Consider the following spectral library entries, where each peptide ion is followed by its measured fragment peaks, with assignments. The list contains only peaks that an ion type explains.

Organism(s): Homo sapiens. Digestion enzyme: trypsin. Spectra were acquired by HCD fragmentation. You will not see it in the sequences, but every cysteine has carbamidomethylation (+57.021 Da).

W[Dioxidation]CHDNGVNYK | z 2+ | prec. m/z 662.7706
110.072 40 imm H
129.102 79 y1-H2O
130.087 33 y1-NH3
133.042 20 imm C(cam)
136.076 100 imm Y
147.113 84 y1
310.176 76 y2
361.094 8 b2-H2O
407.192 20 y3-NH3
424.218 55 y3
473.722 55 y8++
488.168 22 a3
516.160 10 b3
553.736 10 y9++
580.306 29 y5
631.188 31 b4
653.762 56 parent-H2O++
694.350 39 y6
745.229 20 b5
802.259 37 b6
809.378 68 y7
873.324 11 a7
884.293 18 b7-NH3
901.330 57 b7
946.448 38 y8
1015.367 64 b8
1106.453 22 y9
1178.417 28 b9
Match probability: 90%